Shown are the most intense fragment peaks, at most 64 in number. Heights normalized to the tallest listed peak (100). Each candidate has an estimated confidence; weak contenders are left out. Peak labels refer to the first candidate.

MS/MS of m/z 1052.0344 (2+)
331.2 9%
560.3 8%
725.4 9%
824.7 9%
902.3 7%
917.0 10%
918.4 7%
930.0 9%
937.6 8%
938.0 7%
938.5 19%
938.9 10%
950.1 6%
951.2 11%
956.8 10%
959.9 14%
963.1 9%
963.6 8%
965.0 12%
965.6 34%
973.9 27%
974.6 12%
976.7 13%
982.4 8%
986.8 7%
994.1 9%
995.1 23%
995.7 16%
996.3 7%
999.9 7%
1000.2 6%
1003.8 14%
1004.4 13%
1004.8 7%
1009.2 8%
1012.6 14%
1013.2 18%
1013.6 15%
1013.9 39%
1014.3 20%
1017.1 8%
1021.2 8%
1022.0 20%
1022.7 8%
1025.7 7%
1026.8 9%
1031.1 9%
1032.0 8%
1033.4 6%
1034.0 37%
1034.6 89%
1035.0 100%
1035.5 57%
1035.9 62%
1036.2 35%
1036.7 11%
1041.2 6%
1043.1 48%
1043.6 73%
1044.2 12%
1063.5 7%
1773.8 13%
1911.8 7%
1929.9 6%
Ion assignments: y_2 331.2, y_16^2 938.5, y_17^2 995.7, b_6 725.4, b_7 824.7, b_17^2 965.0, y_9-NH3 1012.6, b_17-NH3 1911.8, p-H2O^2 1043.1
Putative peptide: LNREPDVYSNTGPITDRR, 90%
Modifications: none
Precursor error: +1.8 ppm
Matched intensity: 13%
Precursor neutral mass: 2102.054 Da

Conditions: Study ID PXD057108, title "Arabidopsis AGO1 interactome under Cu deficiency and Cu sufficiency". The origin of the sample is Arabidopsis thaliana. Conditions of this sample: strain: Col-0; material: seedlings; time: 12 days growth; extract: Strep-Tactin affinity purification of TST-AGO1 complexes. Digestion protease: trypsin. For these measurements the instrument was Orbitrap Fusion and fragmentation was done by CID. Fragment tolerance: 0.5 m/z.